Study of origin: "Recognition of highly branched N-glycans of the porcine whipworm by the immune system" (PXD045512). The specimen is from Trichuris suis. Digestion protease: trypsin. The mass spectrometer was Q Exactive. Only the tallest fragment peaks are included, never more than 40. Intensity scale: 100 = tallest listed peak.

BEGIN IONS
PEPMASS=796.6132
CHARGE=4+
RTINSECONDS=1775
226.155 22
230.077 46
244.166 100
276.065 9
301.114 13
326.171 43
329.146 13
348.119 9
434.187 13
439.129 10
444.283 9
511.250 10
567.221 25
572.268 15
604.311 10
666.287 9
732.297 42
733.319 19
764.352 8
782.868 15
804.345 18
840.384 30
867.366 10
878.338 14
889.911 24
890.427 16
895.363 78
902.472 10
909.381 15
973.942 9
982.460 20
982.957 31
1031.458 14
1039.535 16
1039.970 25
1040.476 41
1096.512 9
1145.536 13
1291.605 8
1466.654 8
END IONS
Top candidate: DNVKDC(cam)YPLDGQVDVC(pam)HDHGQIC(cam)SLPK
How sure: likely, 70%
Measured neutral mass: 3182.424 Da
Peak labels: y2-18 = 226.155, b2 = 230.077, y2 = 244.166, int DC(cam) = 276.065, int DGQ = 301.114, int PLD = 326.171, b3 = 329.146, int DC(cam)Y = 439.129, y4 = 444.283, int PLDGQ = 511.250, int KDC(cam)Y = 567.221, b5 = 572.268, y5 = 604.311, b6 = 732.297, y13^2 = 782.868, y14^2 = 840.384, a7 = 867.366, b7-17 = 878.338, y15^2 = 889.911, b7 = 895.363, y8 = 902.472, y17-17^2 = 973.942, y17^2 = 982.460, y17^2 M+1 = 982.957, y18-17^2 = 1031.458, y9 = 1039.535, y18^2 = 1039.970, y18^2 M+1 = 1040.476, y19^2 = 1096.512, y11 = 1291.605